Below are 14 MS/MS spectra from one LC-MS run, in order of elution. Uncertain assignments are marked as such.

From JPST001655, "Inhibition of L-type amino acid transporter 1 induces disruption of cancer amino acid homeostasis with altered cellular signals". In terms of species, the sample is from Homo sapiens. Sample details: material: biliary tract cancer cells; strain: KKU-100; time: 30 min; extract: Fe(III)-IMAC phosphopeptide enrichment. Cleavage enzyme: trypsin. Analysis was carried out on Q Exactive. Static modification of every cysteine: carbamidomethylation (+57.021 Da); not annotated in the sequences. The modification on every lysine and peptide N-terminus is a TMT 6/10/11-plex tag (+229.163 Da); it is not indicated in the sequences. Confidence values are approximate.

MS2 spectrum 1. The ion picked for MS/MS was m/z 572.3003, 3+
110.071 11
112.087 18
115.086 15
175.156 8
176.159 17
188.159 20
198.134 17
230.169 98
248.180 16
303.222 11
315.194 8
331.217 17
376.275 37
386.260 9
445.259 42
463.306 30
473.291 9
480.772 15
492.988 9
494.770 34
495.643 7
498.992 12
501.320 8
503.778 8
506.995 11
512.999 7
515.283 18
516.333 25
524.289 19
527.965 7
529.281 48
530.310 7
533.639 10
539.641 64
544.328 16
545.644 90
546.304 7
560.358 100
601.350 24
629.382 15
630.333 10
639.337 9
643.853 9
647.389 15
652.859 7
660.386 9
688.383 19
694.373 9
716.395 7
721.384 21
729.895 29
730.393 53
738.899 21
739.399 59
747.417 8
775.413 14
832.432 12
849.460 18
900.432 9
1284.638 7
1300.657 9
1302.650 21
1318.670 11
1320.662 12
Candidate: TNVGSSGRS(ph)PSK
Est. probability: 0.99
Protein match: Protein transport protein Sec61 subunit beta (SEC61B, P60468) | Specificity: one end was not made by the enzyme
Annotated peaks: 376.275 y1, 463.306 y2, 560.358 y3, 331.217 b1, 445.259 b2, 544.328 b3, 601.350 b4, 688.383 b5, 775.413 b6, 832.432 b7, 494.770 b8^2+, 629.382 y4-H3PO4, 315.194 y4-H3PO4^2+, 643.853 y11-H3PO4^2+, 529.281 b9-H3PO4^2+, 303.222 a1, 516.333 a3, 660.386 a5, 747.417 a6, 539.641 p-H3PO4^3+, 112.087 imm(R-NH3), 230.169 tag ion

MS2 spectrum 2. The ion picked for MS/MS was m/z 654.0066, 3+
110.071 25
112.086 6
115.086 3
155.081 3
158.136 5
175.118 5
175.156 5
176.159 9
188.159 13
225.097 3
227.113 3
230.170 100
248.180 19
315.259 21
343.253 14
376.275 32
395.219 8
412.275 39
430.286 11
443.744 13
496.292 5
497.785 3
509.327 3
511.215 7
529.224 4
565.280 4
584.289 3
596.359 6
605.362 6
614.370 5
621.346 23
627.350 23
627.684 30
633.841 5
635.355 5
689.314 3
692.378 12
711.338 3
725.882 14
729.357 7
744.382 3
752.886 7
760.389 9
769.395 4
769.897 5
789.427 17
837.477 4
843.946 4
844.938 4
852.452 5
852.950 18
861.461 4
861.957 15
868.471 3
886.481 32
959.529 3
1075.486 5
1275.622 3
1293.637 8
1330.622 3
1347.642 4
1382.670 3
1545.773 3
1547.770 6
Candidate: IS(ph)PSHSRPPGGSDK
Est. probability: 0.90
Protein match: Mediator of RNA polymerase II transcription subunit 1 (MED1, Q15648) | Specificity: one end was not made by the enzyme
Annotated peaks: 376.275 y1, 635.355 y4, 692.378 y5, 789.427 y6, 395.219 y6^2+, 886.481 y7, 443.744 y7^2+, 633.841 y10^2+, 725.882 y12^2+, 343.253 b1, 1382.670 b11, 868.471 y7-H2O, 760.389 y13-H3PO4^2+, 412.275 b2-H3PO4, 509.327 b3-H3PO4, 596.359 b4-H3PO4, 315.259 a1, 621.346 p-H3PO4^3+, 155.081 internal-PG, 225.097 internal-SH, 511.215 internal-PPGGSD, 565.280 internal-PSHSR, 110.071 imm(H), 112.086 imm(R-NH3), 230.170 tag ion

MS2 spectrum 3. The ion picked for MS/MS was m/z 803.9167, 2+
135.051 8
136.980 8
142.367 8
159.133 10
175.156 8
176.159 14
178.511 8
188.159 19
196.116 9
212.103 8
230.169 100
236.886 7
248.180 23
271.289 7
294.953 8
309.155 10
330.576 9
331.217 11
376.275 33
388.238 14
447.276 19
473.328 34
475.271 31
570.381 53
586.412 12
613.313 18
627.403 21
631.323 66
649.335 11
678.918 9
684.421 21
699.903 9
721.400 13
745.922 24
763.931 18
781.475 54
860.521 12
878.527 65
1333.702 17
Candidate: TGSSS(ph)PPGGPPK
Est. probability: 0.85
Lower-ranked matches: TGSS(ph)SPPGGPPK 0.15
Same sequence; the site is what is uncertain.
Protein match: Paxillin (PXN, P49023)
Annotated peaks (first sequence): 376.275 y1, 473.328 y2, 570.381 y3, 627.403 y4, 684.421 y5, 781.475 y6, 878.527 y7, 331.217 b1, 388.238 b2, 475.271 b3, 631.323 b5-H3PO4, 447.276 a3, 212.103 internal-PGG, 309.155 internal-PPGG, 230.169 tag ion

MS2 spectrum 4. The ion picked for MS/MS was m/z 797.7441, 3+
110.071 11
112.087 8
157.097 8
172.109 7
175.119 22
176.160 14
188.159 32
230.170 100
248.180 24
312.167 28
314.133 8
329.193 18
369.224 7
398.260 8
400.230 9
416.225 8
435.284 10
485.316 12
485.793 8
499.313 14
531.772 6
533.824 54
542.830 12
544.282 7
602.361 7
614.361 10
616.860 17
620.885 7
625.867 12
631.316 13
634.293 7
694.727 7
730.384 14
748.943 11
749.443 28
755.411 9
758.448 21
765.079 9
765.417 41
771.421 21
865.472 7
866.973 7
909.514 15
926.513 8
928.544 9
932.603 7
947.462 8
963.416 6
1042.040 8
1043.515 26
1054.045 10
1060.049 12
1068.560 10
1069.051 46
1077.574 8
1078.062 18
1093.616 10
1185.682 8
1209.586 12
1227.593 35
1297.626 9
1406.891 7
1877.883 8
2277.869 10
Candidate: PANKQS(ph)PSPSEVSQSPGR
Est. probability: 0.95
Protein match: Peregrin (BRPF1, P55201)
Annotated peaks: 175.119 y1, 329.193 y3, 416.225 y4, 544.282 y5, 631.316 y6, 730.384 y7, 1043.515 y10, 1227.593 y12, 398.260 b2, 435.284 b4^2+, 499.313 b5^2+, 312.167 y3-NH3, 1209.586 y12-H2O, 533.824 b6-H3PO4^2+, 625.867 b8-H3PO4^2+, 765.079 p-H3PO4^3+, 314.133 internal-PSE, 112.087 imm(R-NH3), 230.170 tag ion

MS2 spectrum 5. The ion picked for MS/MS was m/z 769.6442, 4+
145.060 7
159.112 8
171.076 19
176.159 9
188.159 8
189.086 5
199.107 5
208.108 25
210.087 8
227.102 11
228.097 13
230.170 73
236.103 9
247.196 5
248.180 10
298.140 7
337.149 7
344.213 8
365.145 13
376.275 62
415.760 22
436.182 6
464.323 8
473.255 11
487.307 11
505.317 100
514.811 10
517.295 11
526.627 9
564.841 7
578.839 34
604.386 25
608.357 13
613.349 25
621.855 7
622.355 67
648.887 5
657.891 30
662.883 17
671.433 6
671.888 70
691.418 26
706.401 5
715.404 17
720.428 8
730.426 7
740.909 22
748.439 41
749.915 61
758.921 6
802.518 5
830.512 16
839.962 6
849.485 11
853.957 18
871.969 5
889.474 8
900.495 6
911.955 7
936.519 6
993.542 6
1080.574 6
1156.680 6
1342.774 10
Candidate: NEKPTQSVSS(ph)PEATSGSTGSVEK as its M+1 isotope
Est. probability: 0.75
Lower-ranked matches: NEKPTQSVSSPEAT(ph)SGSTGSVEK as its M+1 isotope 0.10; NEKPTQSVS(ph)SPEATSGSTGSVEK as its M+1 isotope 0.05
Same sequence; the site is what is uncertain.
Protein match: Histone-lysine N-methyltransferase NSD3 (NSD3, Q9BZ95)
Annotated peaks (first sequence): 376.275 y1, 505.317 y2, 604.386 y3, 691.418 y4, 748.439 y5, 849.485 y6, 936.519 y7, 993.542 y8, 1080.574 y9, 344.213 b1, 473.255 b2, 830.512 b3, 415.760 b3^2+, 514.811 b5^2+, 1156.680 b6, 578.839 b6^2+, 622.355 b7^2+, 1342.774 b8, 671.888 b8^2+, 715.404 b9^2+, 911.955 b12^2+, 487.307 y2-H2O, 730.426 y5-H2O, 613.349 b7-H2O^2+, 662.883 b8-H2O^2+, 706.401 b9-H2O^2+, 749.915 b10-H3PO4^2+, 802.518 a3, 145.060 internal-SG, 171.076 internal-TS-H2O, 189.086 internal-TS, 199.107 internal-PT, 227.102 internal-PE, 298.140 internal-PEA, 230.170 tag ion

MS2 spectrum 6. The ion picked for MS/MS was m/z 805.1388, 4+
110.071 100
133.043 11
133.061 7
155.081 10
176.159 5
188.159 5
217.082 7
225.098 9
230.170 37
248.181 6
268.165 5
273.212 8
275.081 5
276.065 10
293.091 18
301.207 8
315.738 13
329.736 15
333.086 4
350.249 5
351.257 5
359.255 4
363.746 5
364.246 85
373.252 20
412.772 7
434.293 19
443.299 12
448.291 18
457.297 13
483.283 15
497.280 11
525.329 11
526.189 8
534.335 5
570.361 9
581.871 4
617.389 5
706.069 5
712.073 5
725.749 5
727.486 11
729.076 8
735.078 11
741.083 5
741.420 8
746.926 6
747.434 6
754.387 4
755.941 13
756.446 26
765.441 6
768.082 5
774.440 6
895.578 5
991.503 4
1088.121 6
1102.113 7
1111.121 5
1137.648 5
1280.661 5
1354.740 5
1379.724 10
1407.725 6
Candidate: AKS(ph)PAPGLASGDRPPSVSSVHSEGDCN
Est. probability: 0.90
Protein match: Nuclear receptor corepressor 2 (NCOR2, Q9Y618) | Specificity: one end was not made by the enzyme
Annotated peaks: 133.061 y1, 293.091 y2, 301.207 b1, 329.736 b2^2+, 497.280 b5^2+, 275.081 y2-H2O, 276.065 y2-NH3, 727.486 b3-H3PO4, 364.246 b3-H3PO4^2+, 412.772 b4-H3PO4^2+, 895.578 b5-H3PO4, 448.291 b5-H3PO4^2+, 525.329 b7-H3PO4^2+, 581.871 b8-H3PO4^2+, 617.389 b9-H3PO4^2+, 746.926 b12-H3PO4^2+, 1102.113 b19-H3PO4^2+, 273.212 a1, 155.081 internal-PG, 217.082 internal-SE, 225.098 internal-HS, 268.165 internal-PGL, 333.086 internal-GDC, 110.071 imm(H), 133.043 imm(C(cam)), 230.170 tag ion, 747.434 b12-H3PO4^2+ M+1

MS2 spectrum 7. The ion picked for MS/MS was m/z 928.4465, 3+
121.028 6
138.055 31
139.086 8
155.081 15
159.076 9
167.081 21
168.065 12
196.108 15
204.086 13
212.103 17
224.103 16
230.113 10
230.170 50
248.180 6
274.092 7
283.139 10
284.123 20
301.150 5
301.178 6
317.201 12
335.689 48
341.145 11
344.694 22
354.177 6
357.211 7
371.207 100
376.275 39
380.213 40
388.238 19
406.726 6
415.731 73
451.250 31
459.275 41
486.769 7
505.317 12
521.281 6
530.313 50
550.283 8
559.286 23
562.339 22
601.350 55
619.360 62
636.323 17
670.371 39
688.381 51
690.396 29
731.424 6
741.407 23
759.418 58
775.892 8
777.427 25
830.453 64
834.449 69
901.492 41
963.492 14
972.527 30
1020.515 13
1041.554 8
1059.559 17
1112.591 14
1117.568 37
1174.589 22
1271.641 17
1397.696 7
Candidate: SAAAASAAAASAASGS(ph)PGPGEGSAGGEK
Est. probability: 0.65
Lower-ranked matches: SAAAASAAAASAAS(ph)GSPGPGEGSAGGEK 0.25; SAAAASAAAAS(ph)AASGSPGPGEGSAGGEK 0.05
Same sequence; the site is what is uncertain.
Protein match: Transcription intermediary factor 1-beta (TRIM28, Q13263)
Annotated peaks (first sequence): 376.275 y1, 505.317 y2, 562.339 y3, 619.360 y4, 690.396 y5, 777.427 y6, 834.449 y7, 963.492 y8, 1020.515 y9, 1117.568 y10, 559.286 y10^2+, 1174.589 y11, 1271.641 y12, 636.323 y12^2+, 317.201 b1, 388.238 b2, 459.275 b3, 530.313 b4, 601.350 b5, 688.381 b6, 759.418 b7, 830.453 b8, 901.492 b9, 972.527 b10, 1059.559 b11, 301.178 y4-H2O^2+, 380.213 y6-H2O^2+, 550.283 y10-H2O^2+, 670.371 b6-H2O, 741.407 b7-H2O, 1041.554 b11-H2O, 1112.591 b12-H2O, 731.424 a7, 155.081 internal-PG, 159.076 internal-AS, 212.103 internal-GPG, 230.113 internal-AAS, 284.123 internal-PGE, 301.150 internal-AAAS, 341.145 internal-GPGE, 230.170 tag ion

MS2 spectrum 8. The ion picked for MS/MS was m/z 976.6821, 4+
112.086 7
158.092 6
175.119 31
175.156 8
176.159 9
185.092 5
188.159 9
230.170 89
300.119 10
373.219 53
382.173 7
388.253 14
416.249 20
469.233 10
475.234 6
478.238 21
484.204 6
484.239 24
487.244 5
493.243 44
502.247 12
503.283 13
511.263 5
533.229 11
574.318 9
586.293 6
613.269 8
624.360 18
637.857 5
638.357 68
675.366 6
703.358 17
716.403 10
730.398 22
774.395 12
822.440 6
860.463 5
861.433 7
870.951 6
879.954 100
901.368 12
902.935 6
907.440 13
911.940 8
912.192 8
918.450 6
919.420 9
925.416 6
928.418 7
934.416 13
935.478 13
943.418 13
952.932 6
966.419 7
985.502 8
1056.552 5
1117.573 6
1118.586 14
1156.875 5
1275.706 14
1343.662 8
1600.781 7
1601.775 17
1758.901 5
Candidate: WSAEASGKPSPSDPGS(ph)GTATM(ox)MNSSSRGSS(ph)PTR as its M+1 isotope
Est. probability: 0.25
Lower-ranked matches: WSAEASGKPSPSDPGSGTAT(ph)M(ox)MNSSSRGSS(ph)PTR as its M+1 isotope 0.15; WSAEASGKPSPSDPGSGT(ph)ATM(ox)MNSSSRGSS(ph)PTR as its M+1 isotope 0.15; WSAEASGKPSPSDPGSGTATM(ox)MNSSS(ph)RGSS(ph)PTR as its M+1 isotope 0.05; other 0.40
Same sequence; the site is what is uncertain.
Annotated peaks (first sequence): 175.119 y1, 373.219 y3, 416.249 b1, 503.283 b2, 574.318 b3, 703.358 b4, 774.395 b5, 861.433 b6, 918.450 b7, 1275.706 b8, 638.357 b8^2+, 730.398 b10^2+, 822.440 b12^2+, 1758.901 b13, 879.954 b13^2+, 158.092 y1-NH3, 586.293 y6-H3PO4, 502.247 y10-H3PO4^2+, 870.951 b13-H2O^2+, 388.253 a1, 675.366 a4, 185.092 internal-PS, 300.119 internal-PSD, 484.204 internal-PSPSD, 112.086 imm(R-NH3), 230.170 tag ion

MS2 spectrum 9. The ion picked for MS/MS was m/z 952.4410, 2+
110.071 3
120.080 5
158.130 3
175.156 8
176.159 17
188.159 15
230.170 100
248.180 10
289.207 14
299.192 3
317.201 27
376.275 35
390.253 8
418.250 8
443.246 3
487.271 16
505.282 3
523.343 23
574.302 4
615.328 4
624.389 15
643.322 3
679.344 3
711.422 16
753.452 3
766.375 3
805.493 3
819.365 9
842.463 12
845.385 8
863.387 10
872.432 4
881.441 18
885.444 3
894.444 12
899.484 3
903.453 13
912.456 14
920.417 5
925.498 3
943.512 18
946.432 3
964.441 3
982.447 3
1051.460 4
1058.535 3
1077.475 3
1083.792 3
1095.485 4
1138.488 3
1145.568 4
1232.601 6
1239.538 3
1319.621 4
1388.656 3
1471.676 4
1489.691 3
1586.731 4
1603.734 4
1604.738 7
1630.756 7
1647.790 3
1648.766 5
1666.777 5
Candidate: STSS(ph)SSDTMSTFK
Est. probability: 0.70
Lower-ranked matches: STS(ph)SSSDTMSTFK 0.25
Same sequence; the site is what is uncertain.
Protein match: SLIT-ROBO Rho GTPase-activating protein 1 (SRGAP1, Q7Z6B7)
Annotated peaks (first sequence): 376.275 y1, 523.343 y2, 624.389 y3, 711.422 y4, 842.463 y5, 943.512 y6, 1058.535 y7, 1145.568 y8, 1232.601 y9, 317.201 b1, 418.250 b2, 505.282 b3, 925.498 y6-H2O, 1388.656 y11-H3PO4, 1489.691 y12-H3PO4, 487.271 b3-H2O, 574.302 b4-H3PO4, 863.387 b7-H3PO4, 964.441 b8-H3PO4, 1095.485 b9-H3PO4, 289.207 a1, 390.253 a2, 903.453 p-H3PO4^2+, 120.080 imm(F), 230.170 tag ion

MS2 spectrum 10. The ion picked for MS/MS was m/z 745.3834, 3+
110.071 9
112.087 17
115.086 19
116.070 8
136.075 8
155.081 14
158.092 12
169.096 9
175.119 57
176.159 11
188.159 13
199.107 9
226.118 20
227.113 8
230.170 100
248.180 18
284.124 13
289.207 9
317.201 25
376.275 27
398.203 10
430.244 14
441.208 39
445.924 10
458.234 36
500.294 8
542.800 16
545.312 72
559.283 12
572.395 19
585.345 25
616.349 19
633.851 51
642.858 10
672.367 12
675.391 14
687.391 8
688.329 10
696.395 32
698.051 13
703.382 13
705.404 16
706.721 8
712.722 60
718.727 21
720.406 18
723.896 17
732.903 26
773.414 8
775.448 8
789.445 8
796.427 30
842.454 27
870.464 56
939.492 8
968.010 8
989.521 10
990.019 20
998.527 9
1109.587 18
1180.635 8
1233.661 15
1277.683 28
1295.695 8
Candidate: SLDASRPAGLS(ph)PTLTPGER
Est. probability: 0.99
Protein match: Transcription cofactor vestigial-like protein 4 (VGLL4, Q14135) | Specificity: one end was not made by the enzyme
Annotated peaks: 175.119 y1, 458.234 y4, 559.283 y5, 672.367 y6, 773.414 y7, 870.464 y8, 688.329 y13^2+, 317.201 b1, 545.312 b3, 616.349 b4, 703.382 b5, 430.244 b6^2+, 542.800 b9^2+, 158.092 y1-NH3, 441.208 y4-NH3, 1109.587 y11-H3PO4, 1277.683 y13-H3PO4, 796.427 y16-H3PO4^2+, 842.454 b6-NH3, 633.851 b11-H3PO4^2+, 732.903 b13-H3PO4^2+, 789.445 b14-H3PO4^2+, 289.207 a1, 675.391 a5, 712.722 p-H3PO4^3+, 155.081 internal-PG, 169.096 internal-PA, 199.107 internal-PT, 226.118 internal-PAG, 284.124 internal-PGE, 112.087 imm(R-NH3), 230.170 tag ion

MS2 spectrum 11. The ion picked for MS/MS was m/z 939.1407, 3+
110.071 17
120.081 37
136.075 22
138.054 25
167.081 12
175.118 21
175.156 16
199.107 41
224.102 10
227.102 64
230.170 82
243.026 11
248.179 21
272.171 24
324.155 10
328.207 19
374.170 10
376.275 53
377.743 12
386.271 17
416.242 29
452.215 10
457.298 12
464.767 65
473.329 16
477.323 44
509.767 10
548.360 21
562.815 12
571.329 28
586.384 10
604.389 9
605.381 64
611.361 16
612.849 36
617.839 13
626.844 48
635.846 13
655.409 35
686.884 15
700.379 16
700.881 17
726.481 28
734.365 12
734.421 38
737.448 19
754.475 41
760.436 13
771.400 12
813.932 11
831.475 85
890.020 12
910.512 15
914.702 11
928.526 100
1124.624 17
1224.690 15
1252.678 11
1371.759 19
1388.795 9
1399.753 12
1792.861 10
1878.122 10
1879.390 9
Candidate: RTVS(ph)VPSEGQFPEYPPEGATK as its M+1 isotope
Est. probability: 0.98
Protein match: Isoform 2 of Ras GTPase-activating protein nGAP (RASAL2, Q9UJF2-2)
Annotated peaks: 376.275 y1, 477.323 y2, 548.360 y3, 605.381 y4, 734.421 y5, 831.475 y6, 416.242 y6^2+, 928.526 y7, 464.767 y7^2+, 386.271 b1, 586.384 b3, 910.512 y7-H2O, 655.409 b4-H3PO4, 328.207 b4-H3PO4^2+, 754.475 b5-H3PO4, 377.743 b5-H3PO4^2+, 509.767 b7-H2O^2+, 1124.624 b9-H3PO4, 562.815 b9-H3PO4^2+, 1252.678 b10-H3PO4, 626.844 b10-H3PO4^2+, 1399.753 b11-H3PO4, 700.379 b11-H3PO4^2+, 199.107 internal-PE-CO, 227.102 internal-PE, 324.155 internal-PPE, 374.170 internal-FPE, 452.215 internal-PPEGA, 120.081 imm(F), 136.075 imm(Y), 230.170 tag ion, 700.881 b11-H3PO4^2+ M+1

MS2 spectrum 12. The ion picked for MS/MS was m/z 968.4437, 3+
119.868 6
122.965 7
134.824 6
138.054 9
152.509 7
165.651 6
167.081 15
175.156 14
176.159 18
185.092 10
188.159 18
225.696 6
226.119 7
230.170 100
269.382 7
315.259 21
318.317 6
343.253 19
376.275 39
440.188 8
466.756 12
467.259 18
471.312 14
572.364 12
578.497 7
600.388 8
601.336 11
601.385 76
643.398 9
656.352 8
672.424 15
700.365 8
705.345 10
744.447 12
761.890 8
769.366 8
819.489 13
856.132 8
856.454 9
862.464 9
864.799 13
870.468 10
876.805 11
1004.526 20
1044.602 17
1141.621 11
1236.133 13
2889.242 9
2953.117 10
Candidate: LQTATMETS(ph)RS(ph)PS(ph)PQFAPQK
Est. probability: 0.60
Lower-ranked matches: LQTATMET(ph)SRS(ph)PS(ph)PQFAPQK 0.25; LQTATMET(ph)S(ph)RSPS(ph)PQFAPQK 0.05; LQTATMET(ph)S(ph)RS(ph)PSPQFAPQK 0.05
Same sequence; the site is what is uncertain.
Protein match: Protein Shroom2 (SHROOM2, Q13796)
Annotated peaks (first sequence): 376.275 y1, 601.385 y3, 672.424 y4, 819.489 y5, 1044.602 y7, 343.253 b1, 471.312 b2, 572.364 b3, 643.398 b4, 744.447 b5, 1004.526 b7, 315.259 a1, 230.170 tag ion

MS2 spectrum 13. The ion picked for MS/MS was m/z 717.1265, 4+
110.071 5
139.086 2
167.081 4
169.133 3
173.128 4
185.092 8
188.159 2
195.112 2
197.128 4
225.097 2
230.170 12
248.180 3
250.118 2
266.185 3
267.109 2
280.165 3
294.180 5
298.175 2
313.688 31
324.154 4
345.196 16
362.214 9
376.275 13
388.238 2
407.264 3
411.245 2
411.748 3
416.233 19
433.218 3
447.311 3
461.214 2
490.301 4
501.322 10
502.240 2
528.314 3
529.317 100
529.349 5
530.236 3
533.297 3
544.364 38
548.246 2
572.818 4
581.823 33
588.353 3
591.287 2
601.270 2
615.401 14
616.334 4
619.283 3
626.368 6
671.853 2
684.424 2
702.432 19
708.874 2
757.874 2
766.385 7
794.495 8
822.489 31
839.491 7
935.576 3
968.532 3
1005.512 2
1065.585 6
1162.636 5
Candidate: QHGS(ph)NTFTVKAQPSDNAPAK
Est. probability: 0.25
Lower-ranked matches: other 0.75
Annotated peaks: 376.275 y1, 447.311 y2, 544.364 y3, 615.401 y4, 1065.585 y16-NH3^2+, 110.071 imm(H), 230.170 tag ion

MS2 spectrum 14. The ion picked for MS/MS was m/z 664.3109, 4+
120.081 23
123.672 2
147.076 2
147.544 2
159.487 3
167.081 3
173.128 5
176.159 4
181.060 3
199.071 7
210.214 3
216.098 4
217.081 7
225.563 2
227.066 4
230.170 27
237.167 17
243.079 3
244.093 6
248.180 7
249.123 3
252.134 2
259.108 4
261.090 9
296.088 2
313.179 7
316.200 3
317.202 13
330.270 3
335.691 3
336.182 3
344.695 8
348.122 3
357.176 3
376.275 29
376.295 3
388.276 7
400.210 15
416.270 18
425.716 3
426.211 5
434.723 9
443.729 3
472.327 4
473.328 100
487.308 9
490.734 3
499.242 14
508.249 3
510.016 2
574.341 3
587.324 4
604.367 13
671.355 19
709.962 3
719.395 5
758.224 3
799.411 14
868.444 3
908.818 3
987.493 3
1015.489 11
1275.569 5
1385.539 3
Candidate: SVASN(deam)QS(ph)EMEFSSLQDMPK
Est. probability: 0.70
Lower-ranked matches: SVASNQ(deam)S(ph)EMEFSSLQDMPK 0.20
Protein match: Cell cycle and apoptosis regulator protein 2 (CCAR2, Q8N163)
Annotated peaks (first sequence): 376.275 y1, 473.328 y2, 237.167 y2^2+, 604.367 y3, 719.395 y4, 317.202 b1, 416.270 b2, 487.308 b3, 574.341 b4, 671.355 b5-H2O, 799.411 b6-H2O, 1015.489 b8-H3PO4, 1275.569 b10-H3PO4, 388.276 a2, 216.098 internal-N(deam)Q-CO, 243.079 internal-EM-H2O, 244.093 internal-N(deam)Q, 261.090 internal-EM, 357.176 internal-LQD, 120.081 imm(F), 230.170 tag ion